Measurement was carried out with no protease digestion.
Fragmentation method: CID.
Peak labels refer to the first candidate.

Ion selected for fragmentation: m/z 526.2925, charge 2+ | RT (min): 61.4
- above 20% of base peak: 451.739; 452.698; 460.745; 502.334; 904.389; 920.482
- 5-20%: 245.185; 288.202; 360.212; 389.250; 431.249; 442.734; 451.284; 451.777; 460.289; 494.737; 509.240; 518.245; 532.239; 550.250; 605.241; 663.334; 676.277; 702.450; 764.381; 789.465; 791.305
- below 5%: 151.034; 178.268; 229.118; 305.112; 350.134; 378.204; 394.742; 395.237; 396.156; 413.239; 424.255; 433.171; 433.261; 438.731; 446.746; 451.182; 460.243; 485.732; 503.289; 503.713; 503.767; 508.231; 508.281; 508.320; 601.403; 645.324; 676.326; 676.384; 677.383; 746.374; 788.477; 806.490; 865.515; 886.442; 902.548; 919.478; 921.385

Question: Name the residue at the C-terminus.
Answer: L/I, leucine or isoleucine.

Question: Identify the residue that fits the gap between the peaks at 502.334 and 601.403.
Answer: gap=99.069; residue=valine (V); residue mass=99.068

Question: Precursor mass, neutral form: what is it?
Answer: First m/z − 1.00728, then × 2: 1050.570 Da.

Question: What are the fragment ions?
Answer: {"y_2": 288.20, "y_3": 389.25, "y_4": 502.33, "y_5": 601.40, "y_6": 702.45, "y_7": 865.52, "y_7^2": 433.26, "b_3": 350.13, "b_4": 451.18, "b_5": 550.25, "b_6": 663.33, "b_7": 764.38, "b_8": 920.48, "b_8^2": 460.75, "y_7-H2O^2": 424.26, "b_4-H2O": 433.17, "b_5-H2O": 532.24, "b_6-H2O": 645.32, "b_7-H2O": 746.37, "b_8-H2O^2": 451.74}

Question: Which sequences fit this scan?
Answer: DAYTVLTRI
Assignment confidence: 0.99
Also possible: none found

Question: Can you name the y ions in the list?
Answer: y2, y3, y4, y5, y6 and y7.